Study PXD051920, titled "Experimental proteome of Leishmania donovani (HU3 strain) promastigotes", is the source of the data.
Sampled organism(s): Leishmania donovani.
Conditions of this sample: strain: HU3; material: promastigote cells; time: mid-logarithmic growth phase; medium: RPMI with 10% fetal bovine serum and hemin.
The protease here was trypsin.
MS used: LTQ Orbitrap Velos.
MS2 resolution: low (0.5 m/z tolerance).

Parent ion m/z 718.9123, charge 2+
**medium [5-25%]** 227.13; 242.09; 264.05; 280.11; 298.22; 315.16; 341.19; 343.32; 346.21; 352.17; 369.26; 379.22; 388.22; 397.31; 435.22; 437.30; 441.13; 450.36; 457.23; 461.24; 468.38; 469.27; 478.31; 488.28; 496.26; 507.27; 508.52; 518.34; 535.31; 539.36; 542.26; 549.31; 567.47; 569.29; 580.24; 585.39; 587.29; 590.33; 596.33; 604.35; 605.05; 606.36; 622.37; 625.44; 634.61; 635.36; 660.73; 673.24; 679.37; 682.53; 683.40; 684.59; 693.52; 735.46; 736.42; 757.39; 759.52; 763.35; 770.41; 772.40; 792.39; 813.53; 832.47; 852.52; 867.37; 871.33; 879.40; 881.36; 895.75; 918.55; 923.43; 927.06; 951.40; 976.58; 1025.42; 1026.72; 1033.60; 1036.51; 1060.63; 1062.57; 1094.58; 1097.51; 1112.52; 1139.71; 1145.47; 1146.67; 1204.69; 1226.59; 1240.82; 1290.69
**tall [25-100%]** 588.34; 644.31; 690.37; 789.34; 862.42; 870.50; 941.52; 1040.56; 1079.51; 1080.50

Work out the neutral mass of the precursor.
1435.810 Da; that is (m/z − 1.00728) times 2.

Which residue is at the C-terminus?
Residue: lysine (K).

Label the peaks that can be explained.
343.32,y3
457.23,y4
585.39,y6
813.53,y8
870.50,y9
941.52,y10
1040.56,y11
1139.71,y12
1240.82,y13
298.22,b3
397.31,b4
496.26,b5
567.47,b6
852.52,b9
1094.58,b12
1290.69,b14
683.40,y7-NH3
923.43,y10-H2O
280.11,b3-H2O
379.22,b4-H2O
478.31,b5-H2O
549.31,b6-H2O
606.36,b7-H2O
369.26,a4
468.38,a5
539.36,a6
871.33,y9 M+1

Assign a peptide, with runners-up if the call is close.
1) VPTVVAGLDGANPVK: 0.99

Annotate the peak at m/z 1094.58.
The m/z 1094.58 peak is b12, meaning the first 12 residues (VPTVVAGLDGAN), charge 1+.

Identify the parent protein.
cysteine--tRNA ligase (CGC21_9935, A0A504X4R7), residues 929 to 943; number of other genes with the same peptide: 4.

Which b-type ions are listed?
b3, b4, b5, b6, b9, b12 and b14.

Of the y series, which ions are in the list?
y3, y4, y6, y8, y9, y10, y11, y12 and y13.